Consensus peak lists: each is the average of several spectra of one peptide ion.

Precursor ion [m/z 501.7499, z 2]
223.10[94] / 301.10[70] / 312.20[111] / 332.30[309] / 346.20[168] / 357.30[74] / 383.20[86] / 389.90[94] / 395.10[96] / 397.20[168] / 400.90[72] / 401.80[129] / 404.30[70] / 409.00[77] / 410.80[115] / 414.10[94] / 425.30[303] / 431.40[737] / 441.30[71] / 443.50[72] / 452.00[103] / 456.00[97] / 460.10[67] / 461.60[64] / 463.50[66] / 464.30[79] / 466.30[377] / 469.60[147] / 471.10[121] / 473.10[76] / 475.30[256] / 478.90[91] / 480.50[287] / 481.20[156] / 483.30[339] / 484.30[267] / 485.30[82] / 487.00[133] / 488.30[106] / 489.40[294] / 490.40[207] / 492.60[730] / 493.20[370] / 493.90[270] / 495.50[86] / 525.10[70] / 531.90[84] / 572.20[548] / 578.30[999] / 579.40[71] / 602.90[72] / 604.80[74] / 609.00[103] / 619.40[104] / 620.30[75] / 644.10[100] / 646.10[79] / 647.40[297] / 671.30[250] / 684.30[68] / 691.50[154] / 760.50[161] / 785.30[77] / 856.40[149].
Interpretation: Q[Gln->pyro-Glu]AEIM[Oxidation]VNAK
Posterior probability: 99%
Mods: cyclisation to pyroglutamate on Q1 and oxidation on M5 | Chemical formula: C42H71N11O15S | Theoretical neutral mass: 1001.4852 Da | Backbone bonds with an ion: 7 of 8
Peak identities:
b3+	312.20
y3+	332.30
y6++	346.20
y7++	410.80
b4+	425.30
y4+	431.40
p-H2O++	492.60
b5+	572.20
y5+	578.30
y5+ iso1	579.40
b6+	671.30
y6+	691.50
b7+	785.30
b8+	856.40

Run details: Origin (species): Schizosaccharomyces pombe. Tandem mass spectra were obtained by CID. Fragment m/z values are accurate only to about 0.5.